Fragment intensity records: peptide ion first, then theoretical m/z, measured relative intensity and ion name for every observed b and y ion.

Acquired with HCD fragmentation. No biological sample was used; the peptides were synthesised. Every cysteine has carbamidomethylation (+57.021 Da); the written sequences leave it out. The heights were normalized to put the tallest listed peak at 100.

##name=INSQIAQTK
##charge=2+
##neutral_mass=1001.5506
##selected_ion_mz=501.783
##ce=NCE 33
MZ | INTENSITY | label
---: | ---: | ---:
147.11 | 24 | y1
228.13 | 35 | b2
248.16 | 25 | y2
315.17 | 15 | b3
376.22 | 20 | y3
443.22 | 11 | b4
445.24 | 3 | y8^2
447.26 | 67 | y4
560.34 | 53 | y5
688.40 | 13 | y6
775.43 | 100 | y7
889.47 | 65 | y8

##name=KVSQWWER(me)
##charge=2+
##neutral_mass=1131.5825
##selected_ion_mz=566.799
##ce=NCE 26
MZ | INTENSITY | label
---: | ---: | ---:
189.13 | 11 | y1
228.17 | 13 | b2
315.20 | 3 | b3
318.18 | 4 | y2
443.26 | 2 | b4
502.75 | 2 | y7^2
504.26 | 10 | y3
629.34 | 2 | b5
690.34 | 18 | y4
818.39 | 9 | y5
905.43 | 100 | y6
944.46 | 8 | b7
1004.49 | 39 | y7

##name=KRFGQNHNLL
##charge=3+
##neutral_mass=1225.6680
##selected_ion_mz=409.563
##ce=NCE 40
MZ | INTENSITY | label
---: | ---: | ---:
132.10 | 72 | y1
245.15 | 4 | b4^2
245.19 | 9 | y2
285.20 | 13 | b2
366.20 | 4 | b6^2
434.73 | 78 | b7^2
489.29 | 15 | b4
491.75 | 33 | b8^2
617.35 | 48 | b5
731.39 | 100 | b6
868.45 | 9 | b7

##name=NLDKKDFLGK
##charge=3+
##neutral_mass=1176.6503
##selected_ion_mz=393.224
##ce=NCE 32
MZ | INTENSITY | label
---: | ---: | ---:
147.11 | 32 | y1
204.13 | 100 | y2
317.22 | 32 | y3
354.21 | 3 | y6^2
418.26 | 12 | y7^2
464.29 | 30 | y4
475.77 | 22 | y8^2
532.31 | 9 | y9^2
579.31 | 31 | y5
707.41 | 15 | y6
714.38 | 4 | b6
835.50 | 3 | y7
861.45 | 14 | b7
950.53 | 4 | y8

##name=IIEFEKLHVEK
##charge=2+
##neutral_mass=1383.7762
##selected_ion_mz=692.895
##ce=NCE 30
MZ | INTENSITY | label
---: | ---: | ---:
147.11 | 79 | y1
227.18 | 81 | b2
276.16 | 21 | y2
356.22 | 30 | b3
375.22 | 30 | y3
512.28 | 32 | y4
515.29 | 22 | y8^2
579.81 | 52 | y9^2
625.37 | 23 | y5
636.35 | 63 | y10^2
753.46 | 31 | y6
873.51 | 16 | b7
882.50 | 31 | y7
1010.57 | 7 | b8
1029.57 | 56 | y8
1109.64 | 17 | b9
1158.62 | 100 | y9
1271.70 | 8 | y10

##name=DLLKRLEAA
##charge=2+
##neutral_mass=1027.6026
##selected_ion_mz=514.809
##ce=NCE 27
MZ | INTENSITY | label
---: | ---: | ---:
161.09 | 17 | y2
229.12 | 77 | b2
290.13 | 3 | y3
342.20 | 13 | b3
344.21 | 8 | y6^2
370.24 | 2 | b6^2
400.75 | 93 | y7^2
403.22 | 3 | y4
434.77 | 71 | b7^2
457.30 | 100 | y8^2
470.28 | 58 | b8^2
559.32 | 35 | y5
626.40 | 7 | b5
687.41 | 74 | y6
739.48 | 6 | b6
800.50 | 55 | y7
868.53 | 12 | b7
939.56 | 2 | b8

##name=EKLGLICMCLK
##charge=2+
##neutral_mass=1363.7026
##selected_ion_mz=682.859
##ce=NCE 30
MZ | INTENSITY | label
---: | ---: | ---:
147.11 | 15 | y1
258.14 | 17 | b2
260.20 | 8 | y2
371.23 | 35 | b3
420.23 | 14 | y3
428.25 | 4 | b4
541.33 | 5 | b5
551.27 | 14 | y4
609.81 | 2 | b10^2
618.34 | 21 | y10^2
654.42 | 2 | b6
711.30 | 42 | y5
824.38 | 47 | y6
937.47 | 17 | y7
994.49 | 100 | y8
1107.57 | 76 | y9
1218.60 | 3 | b10

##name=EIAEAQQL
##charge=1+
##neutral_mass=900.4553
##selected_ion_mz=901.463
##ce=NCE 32
MZ | INTENSITY | label
---: | ---: | ---:
132.10 | 13 | y1
243.13 | 100 | b2
260.16 | 75 | y2
314.17 | 60 | b3
388.22 | 22 | y3
443.21 | 66 | b4
459.26 | 9 | y4
514.25 | 51 | b5
642.31 | 40 | b6
659.34 | 13 | y6
770.37 | 12 | b7

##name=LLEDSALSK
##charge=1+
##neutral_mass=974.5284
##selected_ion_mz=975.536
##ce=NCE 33
MZ | INTENSITY | label
---: | ---: | ---:
147.11 | 20 | y1
227.18 | 52 | b2
234.14 | 72 | y2
347.23 | 74 | y3
356.22 | 25 | b3
418.27 | 49 | y4
471.24 | 30 | b4
505.30 | 89 | y5
558.28 | 24 | b5
620.33 | 51 | y6
629.31 | 100 | b6
742.40 | 21 | b7
749.37 | 47 | y7
829.43 | 13 | b8
862.45 | 18 | y8

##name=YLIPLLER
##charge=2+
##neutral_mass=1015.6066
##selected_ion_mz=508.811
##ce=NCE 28
MZ | INTENSITY | label
---: | ---: | ---:
175.12 | 2 | y1
277.15 | 65 | b2
314.19 | 17 | y5^2
370.74 | 9 | y6^2
390.24 | 5 | b3
417.25 | 2 | y3
530.33 | 2 | y4
627.38 | 100 | y5
740.47 | 22 | y6
853.55 | 3 | y7

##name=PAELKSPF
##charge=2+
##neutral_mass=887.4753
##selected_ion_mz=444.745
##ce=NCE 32
MZ | INTENSITY | label
---: | ---: | ---:
166.09 | 17 | y1
169.10 | 46 | b2
263.14 | 100 | y2
298.14 | 47 | b3
313.68 | 1 | b6^2
350.17 | 27 | y3
362.21 | 9 | b7^2
411.22 | 17 | b4
478.27 | 14 | y4
539.32 | 6 | b5
591.35 | 9 | y5
626.35 | 14 | b6
720.39 | 7 | y6
791.43 | 11 | y7